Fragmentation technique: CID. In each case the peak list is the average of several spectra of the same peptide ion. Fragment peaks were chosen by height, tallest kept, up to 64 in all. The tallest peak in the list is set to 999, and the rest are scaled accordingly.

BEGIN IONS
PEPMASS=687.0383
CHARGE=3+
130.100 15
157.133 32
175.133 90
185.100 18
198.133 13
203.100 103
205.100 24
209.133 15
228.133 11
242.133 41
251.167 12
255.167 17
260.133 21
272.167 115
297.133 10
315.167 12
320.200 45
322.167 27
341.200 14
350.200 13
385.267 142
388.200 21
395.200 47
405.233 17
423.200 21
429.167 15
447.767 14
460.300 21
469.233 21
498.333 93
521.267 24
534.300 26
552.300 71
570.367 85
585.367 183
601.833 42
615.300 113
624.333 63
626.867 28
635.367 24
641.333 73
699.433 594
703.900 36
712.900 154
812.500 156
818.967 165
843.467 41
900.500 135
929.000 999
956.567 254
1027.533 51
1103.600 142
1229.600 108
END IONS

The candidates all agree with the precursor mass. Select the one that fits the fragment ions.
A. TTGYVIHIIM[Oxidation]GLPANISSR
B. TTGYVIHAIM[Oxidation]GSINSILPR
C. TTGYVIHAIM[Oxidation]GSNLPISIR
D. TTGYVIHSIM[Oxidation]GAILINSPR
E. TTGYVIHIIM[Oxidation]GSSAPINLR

Answer: B
Series b and y, matched ions: 8 for A, 19 for B, 14 for C, 12 for D and 8 for E.

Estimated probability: 0.99
Peak identities:
* 185.100 = b2-H2O
* 203.100 = b2
* 228.133 = internal IN
* 260.133 = b3
* 272.167 = y2
* 315.167 = internal SIN
* 341.200 = y6-H2O++
* 350.200 = y6++
* 385.267 = y3
* 395.200 = a4
* 423.200 = b4
* 469.233 = internal HAIM[Oxidation]
* 498.333 = y4
* 552.300 = b10++
* 585.367 = y5
* 615.300 = b12-H2O++
* 624.333 = b12++
* 635.367 = y12-H2O++
* 699.433 = y6
* 703.900 = y13-H2O++
* 712.900 = y13++
* 812.500 = y7
* 818.967 = y15++
* 843.467 = b8
* 900.500 = y16++
* 929.000 = y17++
* 956.567 = y9
* 1103.600 = y10
* 1229.600 = b12-H2O